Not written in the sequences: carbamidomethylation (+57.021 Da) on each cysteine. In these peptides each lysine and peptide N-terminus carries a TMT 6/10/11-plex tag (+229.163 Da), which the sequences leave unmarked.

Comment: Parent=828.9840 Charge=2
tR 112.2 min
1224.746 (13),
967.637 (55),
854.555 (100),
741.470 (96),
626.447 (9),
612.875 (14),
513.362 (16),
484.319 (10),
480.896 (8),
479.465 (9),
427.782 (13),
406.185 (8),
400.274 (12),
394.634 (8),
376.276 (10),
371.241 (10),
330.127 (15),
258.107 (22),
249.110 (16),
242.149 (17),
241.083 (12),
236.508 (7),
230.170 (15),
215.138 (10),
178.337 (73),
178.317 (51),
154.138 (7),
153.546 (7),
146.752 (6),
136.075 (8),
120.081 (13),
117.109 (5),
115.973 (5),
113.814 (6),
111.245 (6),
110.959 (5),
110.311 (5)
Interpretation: AVILDLLQEALTE
Chance of being right: 99%
Modifications: only the fixed ones
Precursor mass error: -0.8 ppm
Matched intensity: 54%
Cleavages seen: 8 of 12
Species: Homo sapiens
Observed mass: 1655.953 Da
Peptide ends: one end was not made by the enzyme
Ion assignments: 215.138 -> int LT; 230.170 -> whole tag; 242.149 -> int LQ; 249.110 -> y2; 258.107 -> int QE; 400.274 -> b2; 513.362 -> b3; 626.447 -> b4; 741.470 -> b5; 854.555 -> b6; 967.637 -> b7; 1224.746 -> b9

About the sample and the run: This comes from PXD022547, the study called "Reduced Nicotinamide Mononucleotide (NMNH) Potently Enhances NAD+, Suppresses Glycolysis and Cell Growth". Sample species: Homo sapiens. Cleaved with trypsin. The peptide ions were fragmented by HCD; the mass spectrometer was Orbitrap Fusion Lumos.